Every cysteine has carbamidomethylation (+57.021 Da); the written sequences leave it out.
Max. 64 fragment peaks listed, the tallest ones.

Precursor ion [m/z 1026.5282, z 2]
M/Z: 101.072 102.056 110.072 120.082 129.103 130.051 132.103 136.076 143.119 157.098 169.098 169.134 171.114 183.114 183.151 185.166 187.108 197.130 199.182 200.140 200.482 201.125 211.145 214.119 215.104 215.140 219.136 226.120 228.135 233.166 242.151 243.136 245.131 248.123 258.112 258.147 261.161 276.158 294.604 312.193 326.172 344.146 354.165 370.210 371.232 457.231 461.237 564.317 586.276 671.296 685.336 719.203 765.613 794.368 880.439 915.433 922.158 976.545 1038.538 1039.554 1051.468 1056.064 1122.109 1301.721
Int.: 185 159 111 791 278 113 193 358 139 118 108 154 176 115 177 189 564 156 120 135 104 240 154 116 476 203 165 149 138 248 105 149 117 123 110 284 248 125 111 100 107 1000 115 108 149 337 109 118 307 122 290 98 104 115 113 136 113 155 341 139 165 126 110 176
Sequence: DVEIEVETVDKTGTFLGSL, firm, 99%
Chemical formula: C90H146N20O34 | Mass error: +5.3 ppm | Share of listed intensity explained: 55% | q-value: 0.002 | Source protein: Ribonuclease (AXG93_1027s1120, A0A176W327) | Location: 651-669 | Neutral mass: 2051.042 Da | Termini: one end was not made by the enzyme
Assigned peaks:
132.103	y1
219.136	y2
276.158	y3
1038.538	y10
215.104	b2
344.146	b3
457.231	b4
586.276	b5
685.336	b6
915.433	b8
201.125	y2-H2O
258.147	y3-H2O
371.232	y4-H2O
880.439	b16-NH3 2+
187.108	a2
143.119	int LG-CO
171.114	int LG
215.140	int EI-CO
233.166	int FL-CO
243.136	int EI
261.161	int FL
102.056	E immonium
120.082	F immonium

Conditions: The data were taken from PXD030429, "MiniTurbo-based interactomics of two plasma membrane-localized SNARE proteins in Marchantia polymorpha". Sample organism: Marchantia polymorpha. Digestion: trypsin. Fragmentation was carried out by HCD, with Q Exactive as the instrument.